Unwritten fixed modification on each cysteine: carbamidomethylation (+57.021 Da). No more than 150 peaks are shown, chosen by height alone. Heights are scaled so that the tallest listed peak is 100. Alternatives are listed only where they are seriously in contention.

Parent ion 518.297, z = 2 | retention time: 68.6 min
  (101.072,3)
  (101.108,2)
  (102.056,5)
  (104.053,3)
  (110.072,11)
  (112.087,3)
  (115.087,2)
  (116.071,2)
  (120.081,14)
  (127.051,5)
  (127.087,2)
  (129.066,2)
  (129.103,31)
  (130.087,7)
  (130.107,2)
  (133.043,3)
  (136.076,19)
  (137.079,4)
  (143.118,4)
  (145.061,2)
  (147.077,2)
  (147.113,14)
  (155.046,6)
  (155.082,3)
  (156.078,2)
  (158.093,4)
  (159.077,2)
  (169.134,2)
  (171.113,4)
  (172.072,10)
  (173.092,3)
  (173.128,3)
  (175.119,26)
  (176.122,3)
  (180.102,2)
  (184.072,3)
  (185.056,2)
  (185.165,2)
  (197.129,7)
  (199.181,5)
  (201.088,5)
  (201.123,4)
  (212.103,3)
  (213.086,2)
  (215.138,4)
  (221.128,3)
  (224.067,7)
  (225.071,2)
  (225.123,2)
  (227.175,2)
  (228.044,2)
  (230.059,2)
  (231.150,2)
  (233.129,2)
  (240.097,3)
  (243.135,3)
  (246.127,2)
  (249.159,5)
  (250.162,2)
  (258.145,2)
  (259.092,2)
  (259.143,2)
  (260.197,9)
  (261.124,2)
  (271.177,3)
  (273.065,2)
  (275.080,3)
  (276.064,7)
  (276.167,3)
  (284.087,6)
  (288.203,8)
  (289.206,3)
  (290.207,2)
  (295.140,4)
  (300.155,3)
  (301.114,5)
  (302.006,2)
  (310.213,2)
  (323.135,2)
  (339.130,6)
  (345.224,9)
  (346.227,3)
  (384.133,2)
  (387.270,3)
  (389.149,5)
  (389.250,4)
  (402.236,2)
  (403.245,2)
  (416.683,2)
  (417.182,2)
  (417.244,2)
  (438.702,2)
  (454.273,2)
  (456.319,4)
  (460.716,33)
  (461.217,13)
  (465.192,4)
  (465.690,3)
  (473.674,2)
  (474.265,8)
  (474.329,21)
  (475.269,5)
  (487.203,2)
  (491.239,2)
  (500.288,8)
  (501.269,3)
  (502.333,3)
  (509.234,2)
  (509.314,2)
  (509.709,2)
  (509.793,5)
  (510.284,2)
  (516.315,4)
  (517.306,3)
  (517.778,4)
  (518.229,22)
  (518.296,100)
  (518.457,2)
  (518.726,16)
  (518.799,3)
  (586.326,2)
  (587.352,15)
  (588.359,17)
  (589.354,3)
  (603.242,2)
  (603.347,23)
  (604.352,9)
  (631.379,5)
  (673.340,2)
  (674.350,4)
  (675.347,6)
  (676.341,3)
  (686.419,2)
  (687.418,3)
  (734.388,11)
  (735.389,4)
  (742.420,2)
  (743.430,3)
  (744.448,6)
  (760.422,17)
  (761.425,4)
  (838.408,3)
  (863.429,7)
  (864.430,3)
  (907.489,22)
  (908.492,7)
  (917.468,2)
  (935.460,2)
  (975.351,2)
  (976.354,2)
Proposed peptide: KFEEILTR
Reliability: almost certain
Modified residues: none
Chemical formula: C47H78N12O14
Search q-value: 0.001
Species: Homo sapiens
Precursor neutral mass: 1034.579 Da
Specificity: one end was not made by the enzyme
Explained peaks: 518.296 is prec^2; 175.119 is y1; 907.489 is y7; 760.422 is b6; 120.081 is imm. F; 908.492 is y7 13C; 631.379 is y5; 102.056 is imm. E; 761.425 is b6 13C; 158.093 is y1-NH3; 389.250 is y3; 276.167 is b2; 112.087 is imm. R-NH3; 176.122 is y1 13C; 518.799 is prec^2 13C; 502.333 is y4; 742.420 is b6-H2O; 259.143 is b2-NH3; 101.108 is a1

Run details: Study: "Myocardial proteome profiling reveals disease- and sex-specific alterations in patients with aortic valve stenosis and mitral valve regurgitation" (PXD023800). Sampled organism(s): Homo sapiens. Left ventricular myocardial biopsies from patients with aortic valve stenosis, mitral valve regurgitation and healthy donor hearts were profiled by label-free proteomics to find disease- and sex-specific protein changes. Individual samples were measured on an Orbitrap Fusion, and a pooled reference peptide mix from all groups was measured on a Q Exactive HF-X. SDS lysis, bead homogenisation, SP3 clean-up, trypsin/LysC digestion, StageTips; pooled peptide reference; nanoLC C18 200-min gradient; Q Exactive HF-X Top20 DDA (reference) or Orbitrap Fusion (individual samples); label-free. Conditions of this sample: run type: pooled QC; method: Q Exactive HF-X, label-free data-dependent acquisition, unfractionated. The digest was prepared with trypsin. Fragmented by HCD.